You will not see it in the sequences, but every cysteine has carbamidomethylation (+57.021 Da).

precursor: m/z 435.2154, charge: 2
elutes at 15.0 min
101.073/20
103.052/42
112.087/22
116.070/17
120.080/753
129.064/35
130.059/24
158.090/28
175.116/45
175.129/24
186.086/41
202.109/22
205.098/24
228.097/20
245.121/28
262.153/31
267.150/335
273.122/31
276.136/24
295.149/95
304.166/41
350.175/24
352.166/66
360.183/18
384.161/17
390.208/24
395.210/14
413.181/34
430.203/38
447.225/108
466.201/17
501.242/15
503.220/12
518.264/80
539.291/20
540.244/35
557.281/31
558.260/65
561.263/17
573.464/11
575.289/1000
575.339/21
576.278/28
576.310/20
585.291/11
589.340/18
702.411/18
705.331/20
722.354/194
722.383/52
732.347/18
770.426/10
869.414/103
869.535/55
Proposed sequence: FFGAGQSR
Estimated confidence: 0.99
Mods: none; Formula: C39H56N12O11; Theoretical neutral mass: 868.4192 Da; Matched intensity: 83%; Backbone bonds with an ion: 7 of 7; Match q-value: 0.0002; Observed mass: 868.416 Da; Residues whose order the peaks leave open: none
Matched peaks: 101.073: Q immonium, 112.087: R-17 immonium, 120.080: F immonium, 129.064: GA internal, 158.090: y1-17, 175.116: y1, 186.086: GQ internal, 205.098: FG internal, 245.121: y2-17, 262.153: y2, 267.150: a2, 273.122: GQS internal, 276.136: FGA internal, 295.149: b2, 352.166: b3, 390.208: y3, 430.203: y4-17, 447.225: y4, 501.242: y5-17, 518.264: y5, 557.281: y6-18, 558.260: y6-17, 575.289: y6, 705.331: y7-17, 722.354: y7, 869.414: precursor

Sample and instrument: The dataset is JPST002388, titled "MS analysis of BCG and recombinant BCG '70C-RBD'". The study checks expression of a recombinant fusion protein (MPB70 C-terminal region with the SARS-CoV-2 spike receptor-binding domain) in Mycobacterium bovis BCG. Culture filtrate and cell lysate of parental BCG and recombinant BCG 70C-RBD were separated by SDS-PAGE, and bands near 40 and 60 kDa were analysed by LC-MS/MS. Conditions of this sample: organism: Mycobacterium bovis BCG; medium: Sauton medium; extract: SDS-PAGE gel band, in-gel trypsin digest. Protein digestion was performed with trypsin. Acquisition instrument: TripleTOF 5600.